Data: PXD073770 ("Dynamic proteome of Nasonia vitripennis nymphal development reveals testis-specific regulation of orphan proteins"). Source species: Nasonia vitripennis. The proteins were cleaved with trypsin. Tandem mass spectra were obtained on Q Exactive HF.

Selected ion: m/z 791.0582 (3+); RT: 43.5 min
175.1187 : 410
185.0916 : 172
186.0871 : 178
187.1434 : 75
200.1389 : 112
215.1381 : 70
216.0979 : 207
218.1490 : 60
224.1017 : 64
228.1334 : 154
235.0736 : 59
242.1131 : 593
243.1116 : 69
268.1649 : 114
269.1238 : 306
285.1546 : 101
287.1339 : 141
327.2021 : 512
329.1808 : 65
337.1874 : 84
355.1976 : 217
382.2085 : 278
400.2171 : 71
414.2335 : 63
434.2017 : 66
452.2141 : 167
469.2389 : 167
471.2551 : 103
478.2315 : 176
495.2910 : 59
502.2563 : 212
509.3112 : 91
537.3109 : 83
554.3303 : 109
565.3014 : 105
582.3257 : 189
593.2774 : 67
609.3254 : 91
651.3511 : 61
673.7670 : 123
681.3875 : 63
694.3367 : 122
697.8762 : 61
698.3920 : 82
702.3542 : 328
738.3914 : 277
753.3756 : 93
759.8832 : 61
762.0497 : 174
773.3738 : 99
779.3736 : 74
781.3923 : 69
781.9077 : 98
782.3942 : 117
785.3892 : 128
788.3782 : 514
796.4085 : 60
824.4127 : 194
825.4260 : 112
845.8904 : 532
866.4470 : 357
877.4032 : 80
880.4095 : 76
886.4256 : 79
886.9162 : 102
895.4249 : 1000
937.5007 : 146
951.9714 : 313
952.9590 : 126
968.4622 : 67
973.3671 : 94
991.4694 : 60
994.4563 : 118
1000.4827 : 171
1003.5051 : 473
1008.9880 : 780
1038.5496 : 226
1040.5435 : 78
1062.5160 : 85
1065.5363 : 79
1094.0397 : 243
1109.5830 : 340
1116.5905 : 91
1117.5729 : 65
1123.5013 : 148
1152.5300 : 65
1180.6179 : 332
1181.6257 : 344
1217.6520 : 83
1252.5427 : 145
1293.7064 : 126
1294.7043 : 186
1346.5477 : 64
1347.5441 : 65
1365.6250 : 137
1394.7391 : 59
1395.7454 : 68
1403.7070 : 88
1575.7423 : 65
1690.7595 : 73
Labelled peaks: 175.1187 y1 | 537.3109 y4 | 651.3511 y5 | 738.3914 y6 | 866.4470 y7 | 1003.5051 y8 | 502.2563 y8²⁺ | 1116.5905 y9 | 1217.6520 y10 | 609.3254 y10²⁺ | 1403.7070 y12 | 702.3542 y12²⁺ | 759.8832 y13²⁺ | 1575.7423 y14 | 788.3782 y14²⁺ | 1690.7595 y15 | 845.8904 y15²⁺ | 895.4249 y16²⁺ | 951.9714 y17²⁺ | 1008.9880 y18²⁺ | 1065.5363 y19²⁺ | 1094.0397 y20²⁺ | 762.0497 y21³⁺ | 185.0916 b2 | 242.1131 b3 | 355.1976 b4 | 469.2389 b5 | 582.3257 b6 | 681.3875 b7 | 796.4085 b8 | 968.4622 b10 | 753.3756 b15²⁺ | 779.3736 y14-H2O²⁺ | 886.4256 y16-H2O²⁺ | 886.9162 y16-NH3²⁺ | 1000.4827 y18-NH3²⁺ | 224.1017 b3-H2O | 337.1874 b4-H2O | 452.2141 b5-NH3 | 565.3014 b6-NH3 | 327.2021 a4 | 554.3303 a6 | 785.3892 p-NH3³⁺ | 187.1434 int. TI-CO | 200.1389 int. IN-CO | 215.1381 int. TI | 216.0979 int. QS | 228.1334 int. IN | 268.1649 int. PGI | 285.1546 int. GIN | 382.2085 int. PGIN | 495.2910 int. PGINI
Hits:
1. SPGINIVDGDGETIHQSNSFKR: 0.99
Modified residues: none | Precursor error: -1.5 ppm | Matched intensity: 65% | Order taken from the database: G11-E12, S19-K21